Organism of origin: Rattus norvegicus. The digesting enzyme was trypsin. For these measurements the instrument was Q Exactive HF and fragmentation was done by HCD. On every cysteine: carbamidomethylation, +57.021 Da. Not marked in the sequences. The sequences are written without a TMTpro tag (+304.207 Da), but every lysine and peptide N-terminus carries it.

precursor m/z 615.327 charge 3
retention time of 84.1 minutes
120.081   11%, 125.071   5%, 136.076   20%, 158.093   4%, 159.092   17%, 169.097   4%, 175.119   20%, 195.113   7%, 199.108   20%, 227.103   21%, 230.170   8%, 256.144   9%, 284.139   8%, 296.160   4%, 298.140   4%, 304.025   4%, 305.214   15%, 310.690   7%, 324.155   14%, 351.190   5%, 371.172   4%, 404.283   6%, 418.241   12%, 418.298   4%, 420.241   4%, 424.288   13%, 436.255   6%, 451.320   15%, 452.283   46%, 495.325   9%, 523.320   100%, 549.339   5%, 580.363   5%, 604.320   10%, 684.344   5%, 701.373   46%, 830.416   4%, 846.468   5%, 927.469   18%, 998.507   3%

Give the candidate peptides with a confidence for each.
{"FAPPEAPEPWSGVR": 0.99}

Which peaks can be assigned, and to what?
120.081: immonium F
158.093: y1-17
159.092: immonium W
169.097: int AP
175.119: y1
195.113: int PP
199.108: int PE-28
227.103: int PE
256.144: int PW-28
284.139: int PW
298.140: int PEA
305.214: tag ion
324.155: int PPE
351.190: y6^2+
371.172: int PWS
418.241: y4
424.288: a1
452.283: b1
495.325: a2
523.320: b2
604.320: y5
684.344: y6-17
701.373: y6
830.416: y7
846.468: b5
927.469: y8
998.507: y9

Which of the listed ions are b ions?
b1, b2 and b5.

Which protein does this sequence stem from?
Carboxylic ester hydrolase (Ces2b, Q4QR68), residues 75 to 88; the same sequence is also encoded elsewhere (other genes: 6).